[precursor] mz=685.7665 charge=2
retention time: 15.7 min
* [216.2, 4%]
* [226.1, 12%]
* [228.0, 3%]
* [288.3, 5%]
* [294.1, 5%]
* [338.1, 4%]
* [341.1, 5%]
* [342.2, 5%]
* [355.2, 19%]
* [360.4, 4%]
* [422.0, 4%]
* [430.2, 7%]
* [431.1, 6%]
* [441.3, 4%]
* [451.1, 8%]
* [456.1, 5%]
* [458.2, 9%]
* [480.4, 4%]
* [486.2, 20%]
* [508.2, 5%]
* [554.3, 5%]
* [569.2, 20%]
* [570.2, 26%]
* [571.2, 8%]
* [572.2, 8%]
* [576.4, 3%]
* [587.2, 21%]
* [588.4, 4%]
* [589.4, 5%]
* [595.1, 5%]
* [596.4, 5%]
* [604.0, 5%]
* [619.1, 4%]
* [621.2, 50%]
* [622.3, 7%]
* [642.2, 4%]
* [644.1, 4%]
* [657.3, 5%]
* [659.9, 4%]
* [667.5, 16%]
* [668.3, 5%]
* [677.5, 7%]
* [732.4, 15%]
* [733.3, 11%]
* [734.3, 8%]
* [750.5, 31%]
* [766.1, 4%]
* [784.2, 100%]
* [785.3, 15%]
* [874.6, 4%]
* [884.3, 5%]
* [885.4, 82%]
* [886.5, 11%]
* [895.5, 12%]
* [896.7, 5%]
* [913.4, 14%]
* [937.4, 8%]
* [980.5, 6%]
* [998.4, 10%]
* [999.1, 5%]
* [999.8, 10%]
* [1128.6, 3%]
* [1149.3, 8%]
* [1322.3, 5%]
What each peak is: 216.2 [a2]; 226.1 [b2-H2O]; 355.2 [b3-H2O]; 458.2 [y3 or a4]; 486.2 [b4]; 569.2 [b5-H2O]; 570.2 [b5-NH3]; 571.2 [b5-NH3 iso1]; 587.2 [b5]; 588.4 [b5 iso1]; 621.2 [y4]; 622.3 [y4 iso1]; 732.4 [b6-H2O]; 750.5 [b6]; 784.2 [y5]; 785.3 [y5 iso1]; 885.4 [y6]; 886.5 [y6 iso1]; 895.5 [b7-H2O]; 896.7 [b7-H2O iso1]; 913.4 [b7]; 980.5 [y7-H2O]; 998.4 [y7]
Putative peptide: ENELTYYC(+57.02)C(+47.98)K (75%)

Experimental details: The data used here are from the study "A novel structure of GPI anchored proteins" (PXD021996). Derived from Homo sapiens. Digestion was done with trypsin. The mass spectrometer used for acquisition was LTQ Orbitrap Velos. The fragment scans are low resolution (about ±0.5 m/z).